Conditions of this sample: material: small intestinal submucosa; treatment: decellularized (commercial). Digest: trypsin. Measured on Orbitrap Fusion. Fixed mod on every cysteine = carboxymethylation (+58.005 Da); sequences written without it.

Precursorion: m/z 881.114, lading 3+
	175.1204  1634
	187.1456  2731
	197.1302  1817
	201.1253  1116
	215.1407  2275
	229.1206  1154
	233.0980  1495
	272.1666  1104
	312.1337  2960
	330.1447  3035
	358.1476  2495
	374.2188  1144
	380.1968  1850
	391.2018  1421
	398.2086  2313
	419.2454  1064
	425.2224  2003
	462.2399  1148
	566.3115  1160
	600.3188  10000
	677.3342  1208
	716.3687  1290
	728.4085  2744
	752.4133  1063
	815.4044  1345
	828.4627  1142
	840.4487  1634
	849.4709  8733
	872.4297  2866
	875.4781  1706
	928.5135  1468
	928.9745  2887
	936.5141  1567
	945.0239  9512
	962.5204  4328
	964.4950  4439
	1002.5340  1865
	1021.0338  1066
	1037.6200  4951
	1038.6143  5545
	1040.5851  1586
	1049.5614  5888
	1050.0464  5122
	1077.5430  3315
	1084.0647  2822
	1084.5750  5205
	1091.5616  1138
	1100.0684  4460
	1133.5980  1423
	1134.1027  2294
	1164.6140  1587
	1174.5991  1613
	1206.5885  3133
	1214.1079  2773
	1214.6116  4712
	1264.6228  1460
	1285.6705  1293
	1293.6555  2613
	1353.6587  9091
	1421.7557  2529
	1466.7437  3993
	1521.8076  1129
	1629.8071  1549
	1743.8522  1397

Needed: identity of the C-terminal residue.
Arginine, R.

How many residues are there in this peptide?
Its length is 23 residues.

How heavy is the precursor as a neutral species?
2640.320 Da, which is the difference m/z − 1.00728 multiplied by 3.

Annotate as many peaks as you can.
945.0239 -> y17++; 849.4709 -> y7; 1084.5750 -> y19++ isotope; 1214.6116 -> y21++ isotope; 1084.0647 -> y19++; 1214.1079 -> y21++; 187.1456 -> a2; 1293.6555 -> y11; 1421.7557 -> y12; 358.1476 -> b3-H2O; 1134.1027 -> y20++ isotope; 215.1407 -> b2; 1002.5340 -> y18++; 197.1302 -> b2-H2O; 175.1204 -> y1; 1164.6140 -> y10; 936.5141 -> y17-NH3++; 1264.6228 -> y22++; 1133.5980 -> y20++; 566.3115 -> y4; 419.2454 -> y3; 752.4133 -> y6

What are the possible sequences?
ITCVYDPLGTVKEDSLPSVFFPR
Confidence: almost certain, 99%
Another precursor seems to contribute: GGNTLTGLALNYIFENSFKPEAGAR (3+), giving 330.1447 -> b4; 374.2188 -> y4; 600.3188 -> y6; 728.4085 -> y7; 875.4781 -> y8